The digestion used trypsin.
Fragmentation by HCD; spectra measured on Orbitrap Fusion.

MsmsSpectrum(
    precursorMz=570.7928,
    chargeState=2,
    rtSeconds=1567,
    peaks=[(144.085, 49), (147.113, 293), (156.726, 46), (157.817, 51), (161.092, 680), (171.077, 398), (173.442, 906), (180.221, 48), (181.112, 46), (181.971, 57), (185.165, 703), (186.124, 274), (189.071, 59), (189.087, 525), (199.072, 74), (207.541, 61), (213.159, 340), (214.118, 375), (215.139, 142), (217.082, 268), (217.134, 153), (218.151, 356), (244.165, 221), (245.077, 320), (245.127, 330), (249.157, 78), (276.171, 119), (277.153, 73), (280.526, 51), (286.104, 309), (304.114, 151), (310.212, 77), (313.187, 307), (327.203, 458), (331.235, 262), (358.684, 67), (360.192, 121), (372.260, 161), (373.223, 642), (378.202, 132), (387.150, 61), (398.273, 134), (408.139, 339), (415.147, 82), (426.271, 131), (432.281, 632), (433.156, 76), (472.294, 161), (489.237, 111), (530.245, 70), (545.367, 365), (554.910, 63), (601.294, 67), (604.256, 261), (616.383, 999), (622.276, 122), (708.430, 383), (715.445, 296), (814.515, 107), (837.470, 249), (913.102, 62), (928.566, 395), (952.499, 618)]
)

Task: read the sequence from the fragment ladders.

For the precursor at m/z 570.7928 in charge state 2+, the neutral mass is 1139.571 Da.

y series from the C-terminal end, starting value H2O + H+ (19.018):
y1 147.113: +128.095 = K
y2 218.151: +71.038 = A
y3 331.235: +113.084 = L/I
y4 432.281: +101.046 = T
y5 545.367: +113.086 = L/I
y6 708.430: +163.063 = Y
y7 837.470: +129.040 = E
y8 952.499: +115.029 = D
Between the last y ion and the whole peptide (MH+): 188.08 = maybe G + M, or S + T; order not shown

b series, N-terminal residue first, counted from a proton (1.007):
b2 189.087: +188.080 = maybe G + M, or S + T; order not shown
b3 304.114: +115.027 = D
b4 433.156: +129.042 = E

Sequence with mass gaps: <gap 188.080>DEYLTLAK. L = Leu or Ile.

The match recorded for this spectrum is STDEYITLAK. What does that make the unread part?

188.080: ST, 188.080 by calculation
The peptide's calculated mass is 1139.571 Da.

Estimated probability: 0.99
Interpreted peaks:
* 161.092 = a_2
* 432.281 = y_4
* 952.499 = y_8
* 189.087 = b_2
* 171.077 = b_2-H2O
* 708.430 = y_6
* 545.367 = y_5
* 218.151 = y_2
* 408.139 = int. DEY
* 286.104 = b_3-H2O
* 147.113 = y_1
* 331.235 = y_3
* 837.470 = y_7
* 304.114 = b_3
* 378.202 = int. YIT
* 360.192 = int. YIT-H2O
* 415.147 = b_4-H2O
* 433.156 = b_4
Probable co-eluting peptide: IVNVVPFKPK, 2+, precursor 570.86. Ions: b_2 213.159, y_2 244.165, b_3 327.203, y_3 372.260, b_4 426.271, y_5 616.383, y_6 715.445, y_7 814.515, y_8 928.566